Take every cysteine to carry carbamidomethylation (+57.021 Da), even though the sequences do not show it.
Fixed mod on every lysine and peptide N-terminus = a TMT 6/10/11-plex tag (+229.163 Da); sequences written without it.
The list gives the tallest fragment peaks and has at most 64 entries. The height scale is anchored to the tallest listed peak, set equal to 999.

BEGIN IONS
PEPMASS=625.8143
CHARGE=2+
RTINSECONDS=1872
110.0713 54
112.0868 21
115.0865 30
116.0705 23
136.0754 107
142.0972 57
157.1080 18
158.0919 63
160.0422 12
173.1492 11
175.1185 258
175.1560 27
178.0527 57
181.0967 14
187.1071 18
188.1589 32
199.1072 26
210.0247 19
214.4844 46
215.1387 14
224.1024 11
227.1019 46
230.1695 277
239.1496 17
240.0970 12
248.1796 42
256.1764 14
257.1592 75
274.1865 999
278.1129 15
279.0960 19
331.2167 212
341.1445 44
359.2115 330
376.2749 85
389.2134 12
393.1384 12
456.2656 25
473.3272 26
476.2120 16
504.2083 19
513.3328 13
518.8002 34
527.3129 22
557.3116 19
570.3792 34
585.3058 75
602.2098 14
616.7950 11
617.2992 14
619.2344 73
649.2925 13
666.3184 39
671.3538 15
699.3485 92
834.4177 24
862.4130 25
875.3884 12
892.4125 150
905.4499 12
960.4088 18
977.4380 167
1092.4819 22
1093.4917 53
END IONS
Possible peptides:
#1 EPENYDVR (0.99)
Chemical formula: C51[13C]4H84N13[15N]O19
Error: -0.1 ppm
Precursor neutral mass: 1249.614 Da
Residues whose order the peaks leave open: none
Peak labels: 112.0868 imm(R-NH3) | 136.0754 imm(Y) | 157.1080 y1-H2O | 158.0919 y1-NH3 | 175.1185 y1 | 199.1072 int. PE-CO | 227.1019 int. PE | 230.1695 cleaved tag | 256.1764 y2-H2O | 257.1592 y2-NH3 | 274.1865 y2 | 278.1129 int. NY | 279.0960 int. YD | 331.2167 a1 | 341.1445 int. PEN | 359.2115 b1 | 389.2134 y3 | 393.1384 int. NYD | 456.2656 b2 | 504.2083 int. PENY | 557.3116 a3 | 585.3058 b3 | 617.2992 parent-NH3++ | 619.2344 int. PENYD | 649.2925 y5-NH3 | 666.3184 y5 | 671.3538 a4 | 699.3485 b4 | 834.4177 a5 | 862.4130 b5 | 875.3884 y7-NH3 | 892.4125 y7 | 960.4088 b6-NH3 | 977.4380 b6

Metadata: Digestion enzyme: trypsin.